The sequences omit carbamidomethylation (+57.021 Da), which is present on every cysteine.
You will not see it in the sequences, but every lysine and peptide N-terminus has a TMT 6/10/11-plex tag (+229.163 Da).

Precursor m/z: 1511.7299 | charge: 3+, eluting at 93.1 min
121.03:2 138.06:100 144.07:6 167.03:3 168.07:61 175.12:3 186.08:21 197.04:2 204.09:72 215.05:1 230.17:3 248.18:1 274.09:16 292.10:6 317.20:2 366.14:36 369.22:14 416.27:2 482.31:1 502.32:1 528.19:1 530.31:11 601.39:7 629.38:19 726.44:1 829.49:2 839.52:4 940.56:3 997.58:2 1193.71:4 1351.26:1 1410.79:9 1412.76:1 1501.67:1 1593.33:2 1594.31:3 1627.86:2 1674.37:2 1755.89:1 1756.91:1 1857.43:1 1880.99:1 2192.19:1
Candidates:
1. SVNVPITGPVPTSPN[Glycan:HexNAc4Hex5NeuAc1]VTVFIPPR at M+2, probability 90%
Modifications: an N-glycan of composition HexNAc4Hex5NeuAc1 on N15; Share of listed intensity explained: 94%; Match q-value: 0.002; Order taken from the database: P9-V10, P11-V16, T17-F19
Marked peaks: 175.12 is y1; 369.22 is y3; 482.31 is y4; 829.49 is y7; 317.20 is b1; 416.27 is b2; 530.31 is b3; 629.38 is b4; 726.44 is b5; 839.52 is b6; 940.56 is b7; 997.58 is b8; 1193.71 is b10; 502.32 is a3; 601.39 is a4; 138.06 is oxonium HexNAc fragment; 144.07 is oxonium HexNAc fragment; 168.07 is oxonium HexNAc-2H2O; 186.08 is oxonium HexNAc-H2O; 204.09 is oxonium HexNAc; 274.09 is oxonium NeuAc-H2O; 292.10 is oxonium NeuAc; 366.14 is oxonium HexHexNAc; 528.19 is oxonium Hex2HexNAc; 1410.79 is Y1++; 1674.37 is Y4++; 230.17 is tag ion

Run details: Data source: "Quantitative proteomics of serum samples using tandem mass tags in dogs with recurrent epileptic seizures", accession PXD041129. The biological material was derived from Canis lupus. The sample: material: serum. Proteolytic enzyme: trypsin. The instrument used was Q Exactive.